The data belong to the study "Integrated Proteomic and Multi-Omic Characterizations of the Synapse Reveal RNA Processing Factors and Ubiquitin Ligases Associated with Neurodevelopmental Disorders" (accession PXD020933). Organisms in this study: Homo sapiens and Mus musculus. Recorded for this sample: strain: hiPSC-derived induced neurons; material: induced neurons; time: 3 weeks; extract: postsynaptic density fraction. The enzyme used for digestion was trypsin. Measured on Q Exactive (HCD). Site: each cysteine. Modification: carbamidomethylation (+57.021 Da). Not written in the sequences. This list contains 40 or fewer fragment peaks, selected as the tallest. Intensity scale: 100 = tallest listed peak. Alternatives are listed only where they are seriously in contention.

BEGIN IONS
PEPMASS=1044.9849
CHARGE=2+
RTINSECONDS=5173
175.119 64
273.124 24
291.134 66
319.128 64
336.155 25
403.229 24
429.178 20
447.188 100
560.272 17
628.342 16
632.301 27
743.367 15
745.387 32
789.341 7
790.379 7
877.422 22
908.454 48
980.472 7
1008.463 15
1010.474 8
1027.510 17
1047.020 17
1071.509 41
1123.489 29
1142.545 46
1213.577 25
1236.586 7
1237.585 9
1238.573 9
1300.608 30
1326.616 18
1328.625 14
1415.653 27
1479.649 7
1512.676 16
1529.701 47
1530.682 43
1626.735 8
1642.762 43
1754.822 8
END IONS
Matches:
- (+26)-EYQLNDSAAYYLNDLDR	probable, 90%
Calculated monoisotopic mass: 2087.9436 Da | Precursor error: +5.6 ppm | Bonds covered: 13 of 16 | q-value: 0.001 | Observed mass: 2087.955 Da | Order not shown by the fragments: E1-Y2, N13-D14, L15-D16
Fragment annotation:
* 175.119 = y1+
* 273.124 = y2-NH3+
* 291.134 = a2+
* 319.128 = b2+
* 403.229 = y3+
* 429.178 = b3-H2O+
* 447.188 = b3+
* 560.272 = b4+
* 632.301 = y5+
* 745.387 = y6+
* 789.341 = b6+
* 908.454 = y7+
* 1071.509 = y8+
* 1142.545 = y9+
* 1213.577 = y10+
* 1300.608 = y11+
* 1415.653 = y12+
* 1512.676 = y13-NH3+
* 1529.701 = y13+
* 1642.762 = y14+